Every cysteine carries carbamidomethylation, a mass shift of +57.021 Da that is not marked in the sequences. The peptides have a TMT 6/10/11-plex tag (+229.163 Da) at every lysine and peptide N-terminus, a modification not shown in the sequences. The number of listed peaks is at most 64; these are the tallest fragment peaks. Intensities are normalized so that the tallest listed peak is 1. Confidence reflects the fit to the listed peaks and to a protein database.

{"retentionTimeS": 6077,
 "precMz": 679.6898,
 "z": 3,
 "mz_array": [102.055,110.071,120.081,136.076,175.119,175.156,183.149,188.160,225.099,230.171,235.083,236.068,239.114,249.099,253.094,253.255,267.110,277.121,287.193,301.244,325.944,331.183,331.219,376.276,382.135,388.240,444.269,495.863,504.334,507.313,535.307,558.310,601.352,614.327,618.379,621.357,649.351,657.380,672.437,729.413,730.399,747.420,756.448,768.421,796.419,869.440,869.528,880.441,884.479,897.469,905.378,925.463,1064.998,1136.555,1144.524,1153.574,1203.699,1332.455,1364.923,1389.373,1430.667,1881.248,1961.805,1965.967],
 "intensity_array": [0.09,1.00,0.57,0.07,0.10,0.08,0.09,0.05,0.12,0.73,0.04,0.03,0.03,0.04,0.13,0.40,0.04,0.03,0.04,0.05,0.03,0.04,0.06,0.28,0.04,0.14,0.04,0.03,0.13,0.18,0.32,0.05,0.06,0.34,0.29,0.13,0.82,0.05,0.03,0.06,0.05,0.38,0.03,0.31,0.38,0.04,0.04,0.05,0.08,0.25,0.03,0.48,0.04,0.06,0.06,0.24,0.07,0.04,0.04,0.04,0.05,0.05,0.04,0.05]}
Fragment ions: 376.276 = y1 | 504.334 = y2 | 618.379 = y3 | 747.420 = y4 | 884.479 = y5 | 331.219 = b1 | 388.240 = b2 | 535.307 = b3 | 649.351 = b4 | 796.419 = b5 | 925.463 = b6 | 1153.574 = b8 | 601.352 = y3-NH3 | 729.413 = y4-H2O | 730.399 = y4-NH3 | 1136.555 = b8-NH3 | 507.313 = a3 | 621.357 = a4 | 768.421 = a5 | 897.469 = a6 | 225.099 = DH-CO internal | 239.114 = HE-CO internal | 249.099 = HE-H2O internal | 253.094 = DH internal | 267.110 = HE internal | 277.121 = FE internal | 382.135 = DHE internal | 102.055 = imm. E | 110.071 = imm. H | 120.081 = imm. F | 230.171 = tag ion
Top hit: TGFNFEIDHENQK
ID confidence: firm, 99%
Competing matches: none
Mods: only the fixed ones | Theoretical neutral mass: 2036.0369 Da | Precursor mass error: +5.2 ppm | Bond coverage: 11 of 12 | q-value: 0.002 | Protein match: Vitellogenin domain-containing protein (MGAL_10B068583, A0A8B6DJL7) | Position in protein: 885-897 | Organism: Mytilus galloprovincialis | Precursor neutral mass: 2036.048 Da | Order not fixed by the main ion series: I7-D8

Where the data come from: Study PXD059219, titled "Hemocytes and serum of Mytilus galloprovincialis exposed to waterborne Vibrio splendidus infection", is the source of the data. The sample was prepared from Mytilus galloprovincialis. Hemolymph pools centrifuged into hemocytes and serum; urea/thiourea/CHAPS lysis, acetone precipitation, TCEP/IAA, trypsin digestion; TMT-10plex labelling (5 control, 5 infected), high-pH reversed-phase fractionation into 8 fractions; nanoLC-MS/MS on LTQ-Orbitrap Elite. Proteins were proteolysed with trypsin. The peptides were measured on LTQ Orbitrap Elite.